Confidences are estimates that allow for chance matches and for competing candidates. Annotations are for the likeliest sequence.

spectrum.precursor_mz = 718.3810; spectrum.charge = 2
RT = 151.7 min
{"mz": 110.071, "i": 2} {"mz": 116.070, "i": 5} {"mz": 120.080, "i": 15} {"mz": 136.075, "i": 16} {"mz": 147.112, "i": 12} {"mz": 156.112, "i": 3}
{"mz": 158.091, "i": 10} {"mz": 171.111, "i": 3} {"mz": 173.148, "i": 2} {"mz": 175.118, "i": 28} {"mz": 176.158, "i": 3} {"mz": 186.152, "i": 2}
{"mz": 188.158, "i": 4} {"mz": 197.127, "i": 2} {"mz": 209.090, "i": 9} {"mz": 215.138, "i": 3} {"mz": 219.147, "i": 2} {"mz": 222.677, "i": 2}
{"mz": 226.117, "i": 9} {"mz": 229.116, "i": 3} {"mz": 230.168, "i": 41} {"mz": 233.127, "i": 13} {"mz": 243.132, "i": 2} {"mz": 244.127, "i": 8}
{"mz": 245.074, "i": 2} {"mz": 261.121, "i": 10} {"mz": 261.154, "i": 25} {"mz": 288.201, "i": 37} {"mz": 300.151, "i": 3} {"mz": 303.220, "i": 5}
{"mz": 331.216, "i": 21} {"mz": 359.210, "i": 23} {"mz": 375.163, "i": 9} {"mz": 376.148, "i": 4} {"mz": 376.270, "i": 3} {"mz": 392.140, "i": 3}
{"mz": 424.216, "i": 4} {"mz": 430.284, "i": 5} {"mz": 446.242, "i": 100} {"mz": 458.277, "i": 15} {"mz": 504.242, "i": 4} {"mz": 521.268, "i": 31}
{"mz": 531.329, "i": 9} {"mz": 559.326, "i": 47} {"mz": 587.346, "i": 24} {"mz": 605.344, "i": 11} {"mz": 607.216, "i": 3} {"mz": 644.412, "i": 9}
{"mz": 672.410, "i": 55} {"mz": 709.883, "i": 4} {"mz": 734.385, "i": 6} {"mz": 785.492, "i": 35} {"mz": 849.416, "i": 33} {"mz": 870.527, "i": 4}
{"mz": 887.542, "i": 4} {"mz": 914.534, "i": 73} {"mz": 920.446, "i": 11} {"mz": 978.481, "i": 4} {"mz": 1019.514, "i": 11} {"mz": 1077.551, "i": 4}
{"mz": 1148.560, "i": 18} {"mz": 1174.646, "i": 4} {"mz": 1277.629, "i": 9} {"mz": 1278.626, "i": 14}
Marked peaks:
mz,ion
175.118,y(1) +R
288.201,y(2) +I
587.346,y(5) +AVE
978.481,y(8) +FED
1077.551,y(9) +V
359.210,b(1) +[TMT6plex]-E
458.277,b(2) +V
605.344,b(3) +F
734.385,b(4) +E
849.416,b(5) +D
920.446,b(6) +A
1019.514,b(7) +V
1148.560,b(8) +E
158.091,y(1)-17
331.216,a(1)
430.284,a(2)
300.151,int. AVE
392.140,int. FED
120.080,imm F
230.168,intact tag
Top hit: [TMT6plex]-EVFEDAVEIR, probability 0.99
Mods: a TMT 6/10/11-plex tag on the N-terminus
Theoretical neutral mass: 1434.7557 Da
Precursor error: -5.8 ppm
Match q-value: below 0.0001
Measured neutral mass: 1434.747 Da

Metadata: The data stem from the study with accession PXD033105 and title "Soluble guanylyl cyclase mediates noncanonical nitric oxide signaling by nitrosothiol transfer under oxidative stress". Species in the dataset: Mus musculus and Rattus norvegicus. The digestion used trypsin. The mass spectrometer used for acquisition was Q Exactive HF.